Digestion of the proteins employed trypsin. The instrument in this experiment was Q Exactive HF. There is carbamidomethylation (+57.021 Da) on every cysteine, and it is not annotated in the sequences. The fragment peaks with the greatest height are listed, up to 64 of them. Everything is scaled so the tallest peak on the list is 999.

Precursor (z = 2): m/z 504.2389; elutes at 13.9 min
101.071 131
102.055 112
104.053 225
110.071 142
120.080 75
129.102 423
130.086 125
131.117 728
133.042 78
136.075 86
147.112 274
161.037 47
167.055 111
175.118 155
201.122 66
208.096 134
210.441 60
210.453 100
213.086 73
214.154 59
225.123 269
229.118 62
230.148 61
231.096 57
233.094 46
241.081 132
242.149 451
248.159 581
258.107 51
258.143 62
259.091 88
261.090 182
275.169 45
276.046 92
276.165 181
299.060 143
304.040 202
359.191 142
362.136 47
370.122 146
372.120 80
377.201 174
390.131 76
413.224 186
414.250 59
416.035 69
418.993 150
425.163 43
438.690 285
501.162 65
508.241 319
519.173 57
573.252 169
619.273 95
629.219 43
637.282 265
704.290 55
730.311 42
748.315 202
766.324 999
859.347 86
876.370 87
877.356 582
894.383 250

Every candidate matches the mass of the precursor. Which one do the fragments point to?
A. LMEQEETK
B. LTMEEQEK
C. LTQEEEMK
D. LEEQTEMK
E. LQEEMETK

LQEEMETK, labeled E.

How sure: 0.99
Ion assignments:
mz,ion
101.071,Q immonium
102.055,E immonium
104.053,M immonium
129.102,y(1)-H2O
130.086,y(1)-NH3
147.112,y(1)
213.086,int(ET-H2O)
214.154,a(2)
225.123,b(2)-NH3
230.148,y(2)-H2O
231.096,int(ET)
233.094,int(EM-CO)
241.081,int(EE-H2O)
242.149,b(2)
248.159,y(2)
258.107,int(QE)
259.091,int(EE)
261.090,int(EM)
359.191,y(3)-H2O
362.136,int(MET)
372.120,int(EEM-H2O)
377.201,y(3)
390.131,int(EEM)
438.690,y(7)-H2O(2+)
508.241,y(4)
519.173,int(EEME)
619.273,y(5)-H2O
637.282,y(5)
748.315,y(6)-H2O
766.324,y(6)
876.370,y(7)-H2O
877.356,y(7)-NH3
894.383,y(7)